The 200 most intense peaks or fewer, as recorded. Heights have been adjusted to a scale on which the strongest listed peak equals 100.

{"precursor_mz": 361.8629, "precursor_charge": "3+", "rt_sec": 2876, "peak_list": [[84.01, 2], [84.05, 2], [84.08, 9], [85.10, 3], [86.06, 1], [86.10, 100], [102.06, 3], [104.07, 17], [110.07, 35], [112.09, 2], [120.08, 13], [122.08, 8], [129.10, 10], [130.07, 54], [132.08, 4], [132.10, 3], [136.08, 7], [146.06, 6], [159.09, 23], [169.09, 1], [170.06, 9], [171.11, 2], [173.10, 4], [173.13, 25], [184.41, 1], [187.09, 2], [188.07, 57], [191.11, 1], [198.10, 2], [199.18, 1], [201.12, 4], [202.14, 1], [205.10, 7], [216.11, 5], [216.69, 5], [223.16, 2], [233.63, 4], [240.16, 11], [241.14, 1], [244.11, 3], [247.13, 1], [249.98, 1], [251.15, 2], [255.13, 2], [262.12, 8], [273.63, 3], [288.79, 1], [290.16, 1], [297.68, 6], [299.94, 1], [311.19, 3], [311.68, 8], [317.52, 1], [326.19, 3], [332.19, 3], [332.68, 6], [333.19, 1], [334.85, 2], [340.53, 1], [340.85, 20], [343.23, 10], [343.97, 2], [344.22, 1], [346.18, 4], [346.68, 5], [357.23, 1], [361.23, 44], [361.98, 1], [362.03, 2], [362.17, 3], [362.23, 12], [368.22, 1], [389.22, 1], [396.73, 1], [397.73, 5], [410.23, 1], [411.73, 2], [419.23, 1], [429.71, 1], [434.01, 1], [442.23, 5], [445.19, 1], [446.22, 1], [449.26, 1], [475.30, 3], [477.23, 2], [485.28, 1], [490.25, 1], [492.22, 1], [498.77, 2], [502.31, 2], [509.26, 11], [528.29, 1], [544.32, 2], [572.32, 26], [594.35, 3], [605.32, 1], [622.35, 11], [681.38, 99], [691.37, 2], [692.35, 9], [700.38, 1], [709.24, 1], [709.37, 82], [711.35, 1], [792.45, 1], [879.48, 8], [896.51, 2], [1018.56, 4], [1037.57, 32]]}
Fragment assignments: 205.10 -> y1, 262.12 -> y2, 442.23 -> y7^2, 498.77 -> y8^2, 201.12 -> b2, 357.23 -> b3, 572.32 -> b5, 709.37 -> b6, 411.73 -> b7^2, 879.48 -> b8, 187.09 -> y1-18, 244.11 -> y2-18, 691.37 -> b6-18, 692.35 -> b6-17, 346.18 -> b6-18^2, 346.68 -> b6-17^2, 173.13 -> a2, 544.32 -> a5, 681.38 -> a6, 171.11 -> internal IG, 223.16 -> internal HI-28, 251.15 -> internal HI, 485.28 -> internal LRTN, 509.26 -> internal RTNH, 86.10 -> Imm-L/I, 110.07 -> Imm-H, 112.09 -> Imm-R-17, 159.09 -> Imm-W
Likeliest peptide: SLRTNHIGW (firm, 99%)
Modifications: none
Precursor error: +4.4 ppm
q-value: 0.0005
Precursor neutral mass: 1082.567 Da

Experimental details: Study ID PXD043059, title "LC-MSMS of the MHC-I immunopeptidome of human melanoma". The sample was sourced from Homo sapiens. Experimental condition: extract: MHC class I immunoprecipitated peptides. No protease step here; the peptides were measured undigested. The instrument in this experiment was orbitrap.